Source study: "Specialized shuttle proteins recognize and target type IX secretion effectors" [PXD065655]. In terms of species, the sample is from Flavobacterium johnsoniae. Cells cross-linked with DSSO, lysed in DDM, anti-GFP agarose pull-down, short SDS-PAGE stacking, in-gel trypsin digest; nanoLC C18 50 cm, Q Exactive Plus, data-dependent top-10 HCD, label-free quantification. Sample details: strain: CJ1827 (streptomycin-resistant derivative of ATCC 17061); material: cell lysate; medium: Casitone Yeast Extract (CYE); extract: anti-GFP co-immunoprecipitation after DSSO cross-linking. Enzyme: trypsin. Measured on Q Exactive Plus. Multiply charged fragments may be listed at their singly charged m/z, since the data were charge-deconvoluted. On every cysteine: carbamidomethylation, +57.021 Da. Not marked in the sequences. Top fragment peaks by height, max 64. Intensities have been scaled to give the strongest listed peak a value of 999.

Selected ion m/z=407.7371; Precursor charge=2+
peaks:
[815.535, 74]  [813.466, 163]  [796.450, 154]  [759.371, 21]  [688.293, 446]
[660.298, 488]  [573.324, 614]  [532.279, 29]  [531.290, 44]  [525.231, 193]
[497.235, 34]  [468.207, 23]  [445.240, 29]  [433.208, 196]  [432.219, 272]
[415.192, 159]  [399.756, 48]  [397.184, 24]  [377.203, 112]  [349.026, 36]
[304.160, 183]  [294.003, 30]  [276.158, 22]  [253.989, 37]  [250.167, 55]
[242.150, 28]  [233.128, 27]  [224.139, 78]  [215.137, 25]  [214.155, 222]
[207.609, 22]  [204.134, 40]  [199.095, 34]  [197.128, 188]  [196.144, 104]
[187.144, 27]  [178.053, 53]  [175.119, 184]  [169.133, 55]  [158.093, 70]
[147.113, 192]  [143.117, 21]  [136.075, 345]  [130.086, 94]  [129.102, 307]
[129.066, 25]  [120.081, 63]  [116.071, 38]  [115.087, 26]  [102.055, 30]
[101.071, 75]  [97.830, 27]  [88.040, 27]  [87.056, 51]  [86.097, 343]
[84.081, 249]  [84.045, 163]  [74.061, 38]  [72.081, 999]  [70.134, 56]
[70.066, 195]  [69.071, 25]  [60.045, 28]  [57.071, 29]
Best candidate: QIPVTEK
Posterior probability: 90%
Other contenders: nothing close
Elemental formula: C36H63N9O12; Calculated monoisotopic mass: 813.4596 Da; Explained intensity: 47%; Bond coverage: 4 of 6; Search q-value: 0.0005; Protein: 5'-nucleotidase, C-terminal domain (SAMN05444388_104104, A0A1M5MA65); Observed mass: 813.460 Da; Stretches of unproven order: Q1-I2, P3-V4
Peak labels: {"imm. V": 72.081, "y5": 573.324, "imm. L/I": 86.097, "y1-H2O": 129.102, "imm. K-NH3": 84.081, "a2": 214.155, "imm. P": 70.066, "y1": 147.113, "imm. E-H2O": 84.045, "y3": 377.203, "y1-NH3": 130.086, "b2-H2O": 224.139, "a1": 101.071, "imm. T": 74.061, "imm. E": 102.055, "b2": 242.150, "y2": 276.158}